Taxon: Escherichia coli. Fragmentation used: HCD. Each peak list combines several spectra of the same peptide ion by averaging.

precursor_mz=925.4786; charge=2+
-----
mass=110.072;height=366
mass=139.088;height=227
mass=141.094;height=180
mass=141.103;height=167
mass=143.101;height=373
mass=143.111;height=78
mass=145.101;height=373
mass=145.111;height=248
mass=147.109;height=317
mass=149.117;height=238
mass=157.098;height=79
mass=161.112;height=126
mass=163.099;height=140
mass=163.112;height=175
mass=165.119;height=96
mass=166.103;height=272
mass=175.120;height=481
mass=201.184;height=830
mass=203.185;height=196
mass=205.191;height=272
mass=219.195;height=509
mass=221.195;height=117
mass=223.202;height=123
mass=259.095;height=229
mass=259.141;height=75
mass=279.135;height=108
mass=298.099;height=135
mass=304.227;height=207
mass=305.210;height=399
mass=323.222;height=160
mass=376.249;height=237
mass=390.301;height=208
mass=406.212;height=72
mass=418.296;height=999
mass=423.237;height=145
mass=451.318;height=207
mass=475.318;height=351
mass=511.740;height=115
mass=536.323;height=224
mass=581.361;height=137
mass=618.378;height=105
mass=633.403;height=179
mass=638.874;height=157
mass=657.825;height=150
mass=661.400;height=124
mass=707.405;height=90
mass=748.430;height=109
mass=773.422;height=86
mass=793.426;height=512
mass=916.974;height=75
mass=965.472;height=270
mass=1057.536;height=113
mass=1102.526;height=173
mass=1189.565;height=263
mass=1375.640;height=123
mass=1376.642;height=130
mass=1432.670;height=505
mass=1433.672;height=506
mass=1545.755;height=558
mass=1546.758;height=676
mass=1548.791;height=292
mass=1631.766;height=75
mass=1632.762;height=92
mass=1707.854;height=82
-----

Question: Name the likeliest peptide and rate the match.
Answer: [iTRAQ8plex]-LGWSHGDQEIFTR - 0.99

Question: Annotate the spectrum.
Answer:
imm. H 110.07
y1 175.12
y2-NH3 259.14
whole tag 305.21
a1 390.30
y3-NH3 406.21
b1 418.30
y3 423.24
b2 475.32
y4 536.32
a3 633.40
b9++ 657.83
b3 661.40
b4 748.43
y6 793.43
prec-NH3++ 916.97
y8 965.47
b7 1057.54
y9 1102.53
y10 1189.57
y11 1375.64
y11 isotope 1376.64
y12 1432.67
y12 isotope 1433.67

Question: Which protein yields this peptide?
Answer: Glutamate--tRNA ligase (gltX, P04805), residues 267 to 279.

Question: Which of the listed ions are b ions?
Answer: b1, b2, b3, b4, b7 and b9.

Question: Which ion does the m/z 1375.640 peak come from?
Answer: At m/z 1375.640: y11, corresponding to the last 11 residues (WSHGDQEIFTR), charge 1+.

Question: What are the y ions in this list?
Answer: y1, y3, y4, y6, y8, y9, y10, y11 and y12.